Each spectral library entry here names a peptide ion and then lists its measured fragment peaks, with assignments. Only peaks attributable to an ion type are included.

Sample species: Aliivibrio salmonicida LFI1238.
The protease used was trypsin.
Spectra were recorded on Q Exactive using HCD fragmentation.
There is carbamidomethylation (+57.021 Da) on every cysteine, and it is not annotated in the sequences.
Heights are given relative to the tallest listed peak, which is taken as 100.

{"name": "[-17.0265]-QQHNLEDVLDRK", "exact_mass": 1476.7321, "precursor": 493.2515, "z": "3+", "msms": {"102.055": [64, "imm E"], "110.072": [77, "imm H"], "112.087": [15, "imm R-NH3"], "129.102": [100, "y1-H2O+"], "130.086": [22, "y1-NH3+"], "147.113": [41, "y1+"], "152.111": [17, "y2++"], "266.166": [11, "y4++"], "303.214": [38, "y2+"], "315.700": [19, "y5++"], "373.216": [9, "y6++"], "377.157": [25, "b3+"], "400.230": [12, "y3-H2O+"], "418.241": [50, "y3+"], "463.205": [17, "a4+"], "491.199": [67, "b4+"], "531.325": [88, "y4+"], "576.289": [13, "a5+"], "604.283": [46, "b5+"], "630.394": [21, "y5+"], "733.325": [13, "b6+"], "745.419": [32, "y6+"], "848.354": [52, "b7+"]}}
P(correct): 0.99

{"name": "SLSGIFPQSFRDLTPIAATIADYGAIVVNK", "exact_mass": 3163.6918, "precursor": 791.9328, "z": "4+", "msms": {"221.092": [17, "int. YG"], "226.118": [49, "int. PQ"], "230.150": [23, "y4++"], "242.150": [19, "int. GAI"], "244.129": [24, "y2-NH3+"], "258.145": [43, "int. LSG"], "261.156": [76, "y2+"], "282.181": [46, "int. PIA"], "288.155": [15, "b3+"], "292.129": [15, "int. YGA"], "300.155": [15, "int. IAD"], "327.166": [47, "b4-H2O+"], "336.119": [15, "int. DYG"], "341.218": [23, "int. GAIV"], "345.177": [24, "b4+"], "353.218": [22, "int. PIAA"], "360.224": [72, "y3+"], "405.213": [20, "int. SGIF"], "407.156": [24, "int. ADYG"], "430.266": [25, "a5+"], "440.250": [35, "b5-H2O+"], "454.266": [13, "int. PIAAT"], "458.261": [22, "b5+"], "459.292": [73, "y4+"], "572.377": [27, "y5+"], "587.319": [19, "b6-H2O+"], "605.329": [13, "b6+"], "643.414": [21, "y6+"], "700.435": [77, "y7+"], "766.399": [14, "b14-H2O++"], "863.499": [41, "y8+"], "978.526": [70, "y9+"], "1049.563": [100, "y10+"], "1162.647": [21, "y11+"], "1549.802": [35, "b14+"]}}
P(correct): 0.99

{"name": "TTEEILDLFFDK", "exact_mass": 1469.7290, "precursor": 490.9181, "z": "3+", "msms": {"102.055": [13, "imm E"], "120.081": [100, "imm F"], "129.102": [43, "y1-H2O+"], "130.086": [31, "y1-NH3+"], "147.113": [35, "y1+"], "175.108": [11, "a2+"], "185.092": [17, "b2-H2O+"], "201.123": [28, "int. LD-CO"], "203.103": [24, "b2+"], "213.087": [3, "int. TE-H2O"], "215.139": [8, "int. EI-CO"], "229.118": [28, "int. LD"], "231.097": [9, "int. TE"], "233.165": [8, "int. LF-CO"], "241.082": [8, "int. EE-H2O"], "243.134": [7, "int. EI"], "244.129": [7, "y2-H2O+"], "259.092": [22, "int. EE"], "261.159": [4, "int. LF"], "262.140": [40, "y2+"], "314.135": [13, "b3-H2O+"], "332.145": [8, "b3+"], "342.203": [3, "int. ILD"], "354.166": [4, "int. EEI-H2O"], "360.140": [12, "int. TEE"], "372.177": [4, "int. EEI"], "376.186": [8, "int. DLF"], "409.208": [47, "y3+"], "410.170": [6, "int. FFD"], "443.177": [16, "b4-H2O+"], "461.188": [35, "b4+"], "556.277": [41, "y4+"], "574.271": [11, "b5+"], "669.359": [12, "y5+"], "784.386": [25, "y6+"]}}
P(correct): 0.99

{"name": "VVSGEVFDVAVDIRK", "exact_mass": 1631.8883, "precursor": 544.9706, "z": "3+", "msms": {"120.081": [29, "imm F"], "129.102": [18, "y1-H2O+"], "130.086": [8, "y1-NH3+"], "147.113": [15, "y1+"], "171.149": [100, "a2+"], "199.144": [27, "b2+"], "274.103": [59, "int. SGE"], "286.140": [9, "int. GEV"], "362.170": [10, "int. VFD"], "373.172": [17, "int. VSGE"], "416.298": [44, "y3+"], "531.325": [15, "y4+"], "613.367": [6, "y5-NH3+"], "630.393": [14, "y5+"], "701.430": [34, "y6+"], "717.882": [10, "y13++"], "800.498": [21, "y7+"], "915.525": [27, "y8+"], "1062.594": [31, "y9+"]}}
P(correct): 0.99